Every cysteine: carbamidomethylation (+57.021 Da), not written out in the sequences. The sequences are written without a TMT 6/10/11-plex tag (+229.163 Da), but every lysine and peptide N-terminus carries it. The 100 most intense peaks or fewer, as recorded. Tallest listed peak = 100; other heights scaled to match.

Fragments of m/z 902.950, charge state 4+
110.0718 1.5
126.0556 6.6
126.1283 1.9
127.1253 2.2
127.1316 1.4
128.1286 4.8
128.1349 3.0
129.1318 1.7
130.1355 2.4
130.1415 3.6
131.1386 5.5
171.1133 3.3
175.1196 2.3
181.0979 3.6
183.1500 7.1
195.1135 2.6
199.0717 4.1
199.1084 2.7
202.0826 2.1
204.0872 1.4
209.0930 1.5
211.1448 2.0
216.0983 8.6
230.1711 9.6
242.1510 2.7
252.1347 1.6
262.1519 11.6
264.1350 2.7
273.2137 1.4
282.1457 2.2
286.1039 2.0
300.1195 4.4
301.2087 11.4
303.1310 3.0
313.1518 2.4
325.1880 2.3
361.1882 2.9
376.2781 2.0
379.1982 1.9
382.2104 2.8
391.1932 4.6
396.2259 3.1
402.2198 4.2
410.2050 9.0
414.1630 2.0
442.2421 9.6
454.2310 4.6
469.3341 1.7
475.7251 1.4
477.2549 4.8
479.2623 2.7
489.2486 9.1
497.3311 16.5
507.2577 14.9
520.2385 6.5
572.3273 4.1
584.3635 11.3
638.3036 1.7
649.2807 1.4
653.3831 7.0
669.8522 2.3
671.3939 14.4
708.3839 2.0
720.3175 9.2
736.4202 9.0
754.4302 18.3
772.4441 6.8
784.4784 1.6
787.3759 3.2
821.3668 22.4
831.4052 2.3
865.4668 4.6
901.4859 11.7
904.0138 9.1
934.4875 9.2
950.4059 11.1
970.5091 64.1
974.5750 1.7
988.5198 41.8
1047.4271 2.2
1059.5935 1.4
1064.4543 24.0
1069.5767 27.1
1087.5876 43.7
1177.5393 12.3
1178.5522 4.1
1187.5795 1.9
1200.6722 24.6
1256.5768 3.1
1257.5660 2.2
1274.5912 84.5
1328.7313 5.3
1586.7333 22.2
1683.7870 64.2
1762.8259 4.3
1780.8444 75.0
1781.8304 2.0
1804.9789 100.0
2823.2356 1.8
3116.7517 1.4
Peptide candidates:
1) APVSSTESVIQSNTPTPPPSQPLNETAEEESR (confidence 99%)
Formula: C149[13C]4H247N40[15N]O59; Theoretical neutral mass: 3607.7692 Da; Share of listed intensity explained: 76%; Bonds covered: 23 of 31; Species: Homo sapiens; Order not shown by the fragments: P2-V3, E7-S8, S12-T16, P19-Q21
Labelled peaks:
126.1283  reporter
127.1253  reporter
127.1316  reporter
128.1286  reporter
128.1349  reporter
129.1318  reporter
130.1355  reporter
130.1415  reporter
131.1386  reporter
171.1133  internal TP-28
175.1196  y(1)
181.0979  internal TP-18
183.1500  internal PL-28
195.1135  internal PP
199.1084  internal TP
202.0826  internal SN
211.1448  internal PL
216.0983  internal QS
230.1711  whole tag
242.1510  internal IQ
262.1519  y(2)
264.1350  internal PPS-18
273.2137  a(1)
282.1457  internal PPS
301.2087  b(1)
303.1310  internal SNT
313.1518  internal NTP
325.1880  internal PLN
379.1982  internal PPPS
391.1932  y(3)
410.2050  internal PPSQ
454.2310  internal PLNE
469.3341  a(3)
497.3311  b(3)
507.2577  internal PPPSQ
520.2385  y(4)
584.3635  b(4)
649.2807  y(5)
653.3831  b(5)-18
671.3939  b(5)
720.3175  y(6)
754.4302  b(6)-18
772.4441  b(6)
821.3668  y(7)
950.4059  y(8)
970.5091  b(8)-18
988.5198  b(8)
1047.4271  y(9)-17
1059.5935  a(9)
1064.4543  y(9)
1069.5767  b(9)-18
1087.5876  b(9)
1177.5393  y(10)
1178.5522  y(10) isotope
1200.6722  b(10)
1256.5768  y(11)-18
1274.5912  y(11)
1328.7313  b(11)
1586.7333  y(14)
1683.7870  y(15)
1762.8259  y(16)-18
1780.8444  y(16)

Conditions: The sample was taken from Homo sapiens. Recorded for this sample: strain: hiPSC-derived retinal pigment epithelium (from IMR-90 fibroblast iPSCs); material: cells. Proteolysis was carried out with trypsin. Instrument for these spectra: Q Exactive. Fragment m/z values are singly charged equivalents where a charge could be assigned, and as recorded otherwise.